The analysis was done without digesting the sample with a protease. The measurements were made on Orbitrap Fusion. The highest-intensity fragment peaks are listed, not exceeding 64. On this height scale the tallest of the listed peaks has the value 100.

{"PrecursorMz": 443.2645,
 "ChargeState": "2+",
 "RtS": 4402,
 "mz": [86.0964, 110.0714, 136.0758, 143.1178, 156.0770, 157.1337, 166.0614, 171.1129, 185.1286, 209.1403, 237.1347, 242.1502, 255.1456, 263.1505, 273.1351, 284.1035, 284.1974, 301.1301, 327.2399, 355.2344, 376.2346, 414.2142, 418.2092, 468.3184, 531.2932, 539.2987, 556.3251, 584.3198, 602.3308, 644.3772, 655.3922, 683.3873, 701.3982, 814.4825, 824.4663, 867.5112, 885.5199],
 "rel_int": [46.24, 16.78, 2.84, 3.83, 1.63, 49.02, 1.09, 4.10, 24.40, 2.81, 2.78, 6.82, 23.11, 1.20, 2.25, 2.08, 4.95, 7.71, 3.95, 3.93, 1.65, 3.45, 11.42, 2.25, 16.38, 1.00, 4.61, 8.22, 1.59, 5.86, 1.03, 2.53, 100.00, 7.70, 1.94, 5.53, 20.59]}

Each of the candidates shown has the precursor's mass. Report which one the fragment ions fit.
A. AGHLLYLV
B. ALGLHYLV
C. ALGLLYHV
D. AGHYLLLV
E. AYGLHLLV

Best fit: C
Count of matched b and y ions: 1 for A, 7 for B, 10 for C, 1 for D and 1 for E.

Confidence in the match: confident, 99%
Interpreted peaks:
86.10: imm L/I
110.07: imm H
136.08: imm Y
143.12: internal LG-CO
157.13: a2
171.11: internal LG
185.13: b2
237.13: y2-H2O
242.15: b3
255.15: y2
273.14: internal YH-CO
284.20: internal LGL
301.13: internal YH
327.24: a4
355.23: b4
414.21: internal LYH
418.21: y3
468.32: b5
531.29: y4
644.38: y5
701.40: y6
814.48: y7
885.52: parent